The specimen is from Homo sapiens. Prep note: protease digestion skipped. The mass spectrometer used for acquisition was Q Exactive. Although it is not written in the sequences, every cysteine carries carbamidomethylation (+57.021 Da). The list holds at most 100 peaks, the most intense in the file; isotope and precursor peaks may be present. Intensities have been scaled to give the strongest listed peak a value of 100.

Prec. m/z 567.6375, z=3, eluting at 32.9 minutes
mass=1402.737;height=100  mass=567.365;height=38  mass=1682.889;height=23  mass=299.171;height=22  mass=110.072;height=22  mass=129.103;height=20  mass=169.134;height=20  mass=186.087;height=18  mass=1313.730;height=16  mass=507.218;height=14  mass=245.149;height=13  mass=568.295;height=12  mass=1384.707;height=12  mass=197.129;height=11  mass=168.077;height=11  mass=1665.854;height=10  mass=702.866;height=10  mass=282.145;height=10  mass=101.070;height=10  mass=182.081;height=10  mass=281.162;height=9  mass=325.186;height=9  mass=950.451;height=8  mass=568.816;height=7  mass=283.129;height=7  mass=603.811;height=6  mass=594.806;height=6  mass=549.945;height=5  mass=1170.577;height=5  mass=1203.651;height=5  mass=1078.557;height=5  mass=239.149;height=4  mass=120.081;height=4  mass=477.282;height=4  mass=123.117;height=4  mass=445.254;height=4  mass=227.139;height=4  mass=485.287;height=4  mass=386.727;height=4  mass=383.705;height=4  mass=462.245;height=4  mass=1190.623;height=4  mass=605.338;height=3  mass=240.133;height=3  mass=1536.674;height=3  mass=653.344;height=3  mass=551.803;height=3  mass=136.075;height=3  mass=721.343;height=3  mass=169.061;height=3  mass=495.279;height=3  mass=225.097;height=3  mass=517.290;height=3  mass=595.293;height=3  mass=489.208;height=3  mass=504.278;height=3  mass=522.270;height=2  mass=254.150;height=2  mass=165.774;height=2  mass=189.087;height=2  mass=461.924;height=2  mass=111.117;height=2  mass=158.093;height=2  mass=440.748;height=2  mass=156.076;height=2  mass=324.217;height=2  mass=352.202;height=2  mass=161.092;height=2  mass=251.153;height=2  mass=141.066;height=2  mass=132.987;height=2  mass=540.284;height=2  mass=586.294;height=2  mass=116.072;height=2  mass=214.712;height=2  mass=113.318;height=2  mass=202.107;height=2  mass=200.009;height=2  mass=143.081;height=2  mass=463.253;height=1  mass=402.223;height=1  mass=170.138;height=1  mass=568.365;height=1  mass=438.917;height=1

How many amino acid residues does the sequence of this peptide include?
15 residues long.

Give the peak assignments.
* 182.081 = y(1)
* 283.129 = y(2)
* 507.218 = y(4)
* 721.343 = y(6)
* 950.451 = y(8)
* 1078.557 = y(9)
* 603.811 = y(10)(2+)
* 653.344 = y(11)(2+)
* 1402.737 = y(12)
* 186.087 = b(2)
* 299.171 = b(3)
* 489.208 = y(4)-H2O
* 594.806 = y(10)-H2O(2+)
* 595.293 = y(10)-NH3(2+)
* 1384.707 = y(12)-H2O
* 168.077 = b(2)-H2O
* 169.061 = b(2)-NH3
* 281.162 = b(3)-H2O
* 282.145 = b(3)-NH3
* 477.282 = b(5)-H2O
* 605.338 = b(6)-H2O
* 1313.730 = b(12)-H2O
* 101.070 = a(1)
* 158.093 = a(2)
* 161.092 = int. ST-CO
* 169.134 = int. PV-CO
* 189.087 = int. ST
* 197.129 = int. PV
* 225.097 = int. HS
* 325.186 = int. PVQ
* 110.072 = H immonium
* 136.075 = Y immonium
* 170.138 = int. PV-CO+i

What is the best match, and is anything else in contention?
QGLPVQKTQTIHSTY
Assignment confidence: 99%